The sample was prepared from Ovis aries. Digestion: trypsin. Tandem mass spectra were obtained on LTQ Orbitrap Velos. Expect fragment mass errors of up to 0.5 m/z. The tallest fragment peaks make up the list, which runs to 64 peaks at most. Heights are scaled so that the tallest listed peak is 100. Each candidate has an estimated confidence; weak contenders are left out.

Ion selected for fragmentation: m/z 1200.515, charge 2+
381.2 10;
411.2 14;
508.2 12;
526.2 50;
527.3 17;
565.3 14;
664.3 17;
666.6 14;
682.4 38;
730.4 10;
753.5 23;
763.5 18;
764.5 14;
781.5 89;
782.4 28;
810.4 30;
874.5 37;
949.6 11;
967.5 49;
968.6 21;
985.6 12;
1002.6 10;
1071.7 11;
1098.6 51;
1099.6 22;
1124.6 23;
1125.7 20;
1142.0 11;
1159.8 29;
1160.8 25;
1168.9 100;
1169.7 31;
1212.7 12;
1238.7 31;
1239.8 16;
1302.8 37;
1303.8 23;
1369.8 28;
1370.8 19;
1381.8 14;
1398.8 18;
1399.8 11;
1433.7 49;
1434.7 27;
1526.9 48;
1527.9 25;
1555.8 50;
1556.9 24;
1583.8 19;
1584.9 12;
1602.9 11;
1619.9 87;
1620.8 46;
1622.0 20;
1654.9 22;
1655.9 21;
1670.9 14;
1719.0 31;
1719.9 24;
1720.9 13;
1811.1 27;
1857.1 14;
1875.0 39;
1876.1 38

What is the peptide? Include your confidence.
HGTDDGVVWMNWQGSWYSM[Oxidation]K
Est. probability: 99%

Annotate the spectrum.
381.2 y3, 730.4 y5, 874.5 y7, 1002.6 y8, 1302.8 y10, 1433.7 y11, 1619.9 y12, 810.4 y12^2+, 1719.0 y13, 1875.0 y15, 411.2 b4, 526.2 b5, 682.4 b7, 781.5 b8, 967.5 b9, 1098.6 b10, 1212.7 b11, 1398.8 b12, 1526.9 b13, 1583.8 b14, 1670.9 b15, 985.6 y8-NH3, 1602.9 y12-NH3, 508.2 b5-H2O, 565.3 b6-H2O, 664.3 b7-H2O, 763.5 b8-H2O, 949.6 b9-H2O, 1381.8 b12-NH3, 753.5 a8, 527.3 b5 isotope, 782.4 b8 isotope, 968.6 b9 isotope, 1099.6 b10 isotope, 1303.8 y10 isotope, 1399.8 b12 isotope, 1434.7 y11 isotope, 1527.9 b13 isotope, 1584.9 b14 isotope, 1620.8 y12 isotope, 1719.9 y13 isotope, 1876.1 y15 isotope